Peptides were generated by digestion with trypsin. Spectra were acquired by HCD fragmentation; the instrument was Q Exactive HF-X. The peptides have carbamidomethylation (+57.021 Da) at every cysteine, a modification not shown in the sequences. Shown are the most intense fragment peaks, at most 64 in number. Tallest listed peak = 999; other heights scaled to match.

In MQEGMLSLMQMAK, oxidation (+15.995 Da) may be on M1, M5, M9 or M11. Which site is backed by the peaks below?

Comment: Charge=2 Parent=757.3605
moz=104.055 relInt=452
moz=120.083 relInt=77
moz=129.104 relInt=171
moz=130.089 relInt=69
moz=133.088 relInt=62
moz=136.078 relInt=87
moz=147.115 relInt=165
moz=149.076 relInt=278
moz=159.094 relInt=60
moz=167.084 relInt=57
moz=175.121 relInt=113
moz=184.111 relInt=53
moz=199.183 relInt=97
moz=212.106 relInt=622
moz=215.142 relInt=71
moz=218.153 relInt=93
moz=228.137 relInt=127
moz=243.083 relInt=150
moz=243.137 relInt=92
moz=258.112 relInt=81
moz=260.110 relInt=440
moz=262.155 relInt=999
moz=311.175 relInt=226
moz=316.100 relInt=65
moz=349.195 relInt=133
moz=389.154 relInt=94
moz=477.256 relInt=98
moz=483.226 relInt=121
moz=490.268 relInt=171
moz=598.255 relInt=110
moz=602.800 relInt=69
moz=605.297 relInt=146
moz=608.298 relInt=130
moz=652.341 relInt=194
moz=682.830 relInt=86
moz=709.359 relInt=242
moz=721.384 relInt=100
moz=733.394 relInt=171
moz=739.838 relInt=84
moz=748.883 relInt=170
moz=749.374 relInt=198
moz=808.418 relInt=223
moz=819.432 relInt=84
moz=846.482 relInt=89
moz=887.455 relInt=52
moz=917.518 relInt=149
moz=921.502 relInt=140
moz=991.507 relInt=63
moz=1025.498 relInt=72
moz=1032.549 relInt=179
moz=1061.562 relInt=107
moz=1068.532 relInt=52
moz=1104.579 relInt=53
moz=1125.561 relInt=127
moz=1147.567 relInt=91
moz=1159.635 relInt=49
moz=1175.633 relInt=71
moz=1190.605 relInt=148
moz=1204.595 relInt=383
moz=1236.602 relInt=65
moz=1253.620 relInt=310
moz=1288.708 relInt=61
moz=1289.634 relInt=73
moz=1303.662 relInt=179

The position is M5, as in MQEGM(ox)LSLMQMAK. There is a fit between b2 at 260.110, b3 at 389.154 and y10 at 1125.561 and M5, and none between b2 at 260.110, b3 at 389.154 and y10 at 1125.561 and M1. y5 at 608.298, y7 at 808.418 and y8 at 921.502 can be matched with the modification on M5, but not with it on M9. Looking at y3 at 349.195, y7 at 808.418 and y8 at 921.502, the match is with M5, not with M11.

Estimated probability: 99%
Fragment assignments: imm M 104.06, b2 260.11, y7 808.42, y1-H2O 129.10, y1 147.12, b2-NH3 243.08, y11-CH4SO 1190.61, y8 921.50, y3 349.20, y5 608.30, y10 1125.56, y10-CH4SO 1061.56, y6 721.38, y4 477.26, b3 389.15, y2 218.15, y12-H2O^2 682.83, y1-NH3 130.09, y11-H2O 1236.60, y9 1068.53